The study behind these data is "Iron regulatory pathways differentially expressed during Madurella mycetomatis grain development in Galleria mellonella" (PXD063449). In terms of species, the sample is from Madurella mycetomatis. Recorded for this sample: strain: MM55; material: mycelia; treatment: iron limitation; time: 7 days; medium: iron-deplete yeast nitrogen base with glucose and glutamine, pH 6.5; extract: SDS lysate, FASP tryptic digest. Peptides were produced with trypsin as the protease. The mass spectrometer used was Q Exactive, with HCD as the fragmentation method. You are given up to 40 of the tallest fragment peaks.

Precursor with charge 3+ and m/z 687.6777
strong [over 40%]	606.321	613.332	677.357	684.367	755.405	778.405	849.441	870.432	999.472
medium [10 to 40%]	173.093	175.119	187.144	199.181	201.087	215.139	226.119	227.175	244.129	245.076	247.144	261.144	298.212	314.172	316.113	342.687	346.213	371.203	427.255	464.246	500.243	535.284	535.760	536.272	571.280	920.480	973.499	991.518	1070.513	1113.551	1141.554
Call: RVDEIAADEAAAATAAATSTR 99%
PTMs: none | Monoisotopic mass: 2060.0134 Da | Mass error: -1.0 ppm | Source protein: Small glutamine-rich tetratricopeptide repeat-containing protein 2 (MMYC01_209724, A0A175VRT1) | Protein's organism: Madurella mycetomatis
Annotation:
y1: 175.119
y4: 464.246
y5: 535.284
y6: 606.321
y7: 677.357
y8: 778.405
y9: 849.441
y10: 920.480
y11: 991.518
b3: 371.203
b4: 500.243
b5: 613.332
b6: 684.367
b6^2: 342.687
b7: 755.405
b8: 870.432
b9: 999.472
b10: 1070.513
b10^2: 535.760
b11: 1141.554
b11^2: 571.280
y11-18: 973.499
a11: 1113.551
internal AT: 173.093
internal EA: 201.087
internal AAT-18: 226.119
internal AAT: 244.129
internal DE: 245.076
internal EIA: 314.172
internal ADE: 316.113